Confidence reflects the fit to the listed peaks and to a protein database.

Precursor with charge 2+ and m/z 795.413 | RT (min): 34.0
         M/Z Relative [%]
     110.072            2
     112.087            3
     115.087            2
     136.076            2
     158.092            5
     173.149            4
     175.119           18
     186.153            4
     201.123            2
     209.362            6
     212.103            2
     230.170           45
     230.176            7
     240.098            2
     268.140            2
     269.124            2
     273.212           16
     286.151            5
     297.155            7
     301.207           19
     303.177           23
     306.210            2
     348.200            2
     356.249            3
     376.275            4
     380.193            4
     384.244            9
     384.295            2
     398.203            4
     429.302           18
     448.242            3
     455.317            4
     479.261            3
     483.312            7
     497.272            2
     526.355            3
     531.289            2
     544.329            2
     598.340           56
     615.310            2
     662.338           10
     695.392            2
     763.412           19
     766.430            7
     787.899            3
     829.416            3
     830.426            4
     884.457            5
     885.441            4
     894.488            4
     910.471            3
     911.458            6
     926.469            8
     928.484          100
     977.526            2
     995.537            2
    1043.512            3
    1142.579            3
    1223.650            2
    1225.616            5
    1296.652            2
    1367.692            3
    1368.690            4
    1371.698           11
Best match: [+229.1629]-AM[+15.9949]VDPAQTVEQR
Chance of being right: 99%
Modified residues: a TMT 6/10/11-plex tag on the N-terminus and oxidation on M2
Elemental formula: C63[13C]4H113N18[15N]O23S
Theoretical neutral mass: 1588.8082 Da
Explained intensity: 75%
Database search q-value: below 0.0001
Protein: Carnitine O-palmitoyltransferase 1, liver isoform (CPT1A, P50416)
Protein positions: 618-629
Taxon: Homo sapiens
Observed mass: 1588.811 Da
Stretches of unproven order: P5-A6, Q7-T8, V9-E10
Assigned peaks: Imm-R-NH3 at 112.09, y(1)-NH3 at 158.09, y(1) at 175.12, int TV at 201.12, whole tag at 230.17, a(1) at 273.21, y(2)-NH3 at 286.15, int PAQ at 297.16, b(1) at 301.21, y(2) at 303.18, b(2)-CH4SO at 384.24, int PAQT at 398.20, b(2) at 448.24, b(3)-CH4SO at 483.31, int PAQTV at 497.27, y(4) at 531.29, b(4)-CH4SO at 598.34, y(5)-NH3 at 615.31, b(4) at 662.34, b(5)-CH4SO at 695.39, precursor-CH4SO++ at 763.41, b(6)-CH4SO at 766.43, b(6) at 830.43, b(7)-CH4SO at 894.49, y(8)-H2O at 910.47, y(8)-NH3 at 911.46, y(8) at 928.48, b(8)-CH4SO at 995.54, y(9) at 1043.51, y(10) at 1142.58, b(10)-CH4SO at 1223.65, y(11)-CH4SO at 1225.62

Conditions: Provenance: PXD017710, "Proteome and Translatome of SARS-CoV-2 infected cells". Organism: Homo sapiens. The sample: run type: fraction series; material: cells; fraction: 2. Cleavage enzyme: trypsin. Acquisition: HCD on Q Exactive HF.